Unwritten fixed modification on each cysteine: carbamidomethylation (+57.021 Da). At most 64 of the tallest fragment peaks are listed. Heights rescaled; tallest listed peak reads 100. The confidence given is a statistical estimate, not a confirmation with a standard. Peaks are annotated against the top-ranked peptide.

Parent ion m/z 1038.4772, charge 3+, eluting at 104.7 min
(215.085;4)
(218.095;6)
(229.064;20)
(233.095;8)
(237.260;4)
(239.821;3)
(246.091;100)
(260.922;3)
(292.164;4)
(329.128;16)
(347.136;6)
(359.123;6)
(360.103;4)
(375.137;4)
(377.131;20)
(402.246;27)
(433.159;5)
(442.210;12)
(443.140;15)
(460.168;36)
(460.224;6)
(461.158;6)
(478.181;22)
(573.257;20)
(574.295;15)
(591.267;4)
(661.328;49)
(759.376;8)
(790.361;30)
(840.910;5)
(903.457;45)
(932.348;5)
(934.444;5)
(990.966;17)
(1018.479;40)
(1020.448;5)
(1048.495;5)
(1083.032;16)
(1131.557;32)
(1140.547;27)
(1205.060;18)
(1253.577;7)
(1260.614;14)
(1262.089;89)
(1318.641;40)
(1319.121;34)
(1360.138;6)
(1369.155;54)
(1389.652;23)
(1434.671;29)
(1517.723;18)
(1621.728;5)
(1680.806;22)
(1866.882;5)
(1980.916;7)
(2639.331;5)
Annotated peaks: 215.085 -> internal MT-H2O; 218.095 -> a2; 229.064 -> b2-NH3; 233.095 -> internal MT; 246.091 -> b2; 292.164 -> internal YK; 329.128 -> internal NMT-H2O; 347.136 -> internal NMT; 359.123 -> b3-H2O; 360.103 -> b3-NH3; 377.131 -> b3; 402.246 -> y3; 460.168 -> b4-H2O; 460.224 -> internal NMTI; 461.158 -> b4-NH3; 478.181 -> b4; 573.257 -> b5-H2O; 574.295 -> y5; 591.267 -> b5; 661.328 -> y6; 759.376 -> y13²⁺; 790.361 -> y7; 840.910 -> y14²⁺; 903.457 -> y8; 932.348 -> b8-NH3; 990.966 -> y16²⁺; 1018.479 -> y9; 1083.032 -> y18²⁺; 1131.557 -> y10; 1140.547 -> y19²⁺; 1205.060 -> y20²⁺; 1253.577 -> y21-NH3²⁺; 1260.614 -> y11; 1262.089 -> y21²⁺; 1318.641 -> y22²⁺; 1360.138 -> y23-H2O²⁺; 1369.155 -> y23²⁺; 1389.652 -> y12; 1434.671 -> y24²⁺; 1517.723 -> y13; 1680.806 -> y14; 1866.882 -> y15; 1980.916 -> y16
Suggested sequence: MNMTINEDALNWYKEELDLESGDQVR
Est. probability: 0.99
Modifications: none
Molecular formula: C132H205N35O48S2
Monoisotopic mass: 3112.4118 Da
Explained intensity: 90%
Measured neutral mass: 3112.410 Da
Residues whose order the peaks leave open: M1-N2, A9-L10, G22-D23, Q24-R26

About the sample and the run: The study covers Escherichia coli and Bacillus subtilis subsp. subtilis 6051-HGW. Recorded for this sample: strain: ATCC 6051; material: cells; medium: Bacillus minimal medium with glucose; treatment: glucose-2-13C labeling; dose: 0% 13C2 glucose (natural abundance). The protease here was trypsin. Instrument = Q Exactive Plus; fragmentation = HCD.